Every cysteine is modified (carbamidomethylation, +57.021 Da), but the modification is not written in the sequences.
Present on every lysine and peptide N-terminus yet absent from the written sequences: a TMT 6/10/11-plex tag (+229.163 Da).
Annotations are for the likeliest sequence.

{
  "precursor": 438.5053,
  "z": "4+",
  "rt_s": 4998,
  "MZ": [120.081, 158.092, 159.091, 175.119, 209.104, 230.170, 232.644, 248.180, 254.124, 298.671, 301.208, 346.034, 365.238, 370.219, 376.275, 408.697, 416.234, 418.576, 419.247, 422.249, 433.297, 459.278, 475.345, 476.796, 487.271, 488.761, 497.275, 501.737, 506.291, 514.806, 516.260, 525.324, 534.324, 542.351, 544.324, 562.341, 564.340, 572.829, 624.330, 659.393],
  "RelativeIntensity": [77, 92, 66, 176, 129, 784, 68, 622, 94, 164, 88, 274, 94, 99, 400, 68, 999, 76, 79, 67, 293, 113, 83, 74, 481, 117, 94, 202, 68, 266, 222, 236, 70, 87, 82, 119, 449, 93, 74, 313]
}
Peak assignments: y1 +K = 376.28; y2 +G = 433.30; y3 +E = 562.34; y4 +P = 659.39; y7++ +NRV = 514.81; y8++ +V = 564.34; y9+++ +H = 422.25; b1 +A = 301.21; b2 +D = 416.23; b3 +A = 487.27; b4 +H = 624.33; b7++ +VNR = 497.28; y3-H2O = 544.32; y7-NH3++ = 506.29; b7-NH3++ = 488.76; a3 = 459.28; AH internal = 209.10; VNR internal = 370.22; whole tag = 230.17
Best hit: ADAHVNRVPEGK (confidence 0.99)
PTMs: only the fixed ones | Chemical formula: C70[13C]8H129N21[15N]2O22 | Explained intensity: 63% | Cleavages seen: 10 of 11 | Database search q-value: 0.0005 | Organism: Homo sapiens | Neutral mass: 1749.992 Da

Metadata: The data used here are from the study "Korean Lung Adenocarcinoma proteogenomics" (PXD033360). This one is from Homo sapiens. Recorded for this sample: material: lung tissue; clinical group: never-smoker lung adenocarcinoma without EGFR or ALK alteration; extract: tryptic peptides, high-pH reversed-phase fraction, global proteome; fraction: 8. The digestion used trypsin. The measurements used Q Exactive as the mass spectrometer and HCD for fragmentation.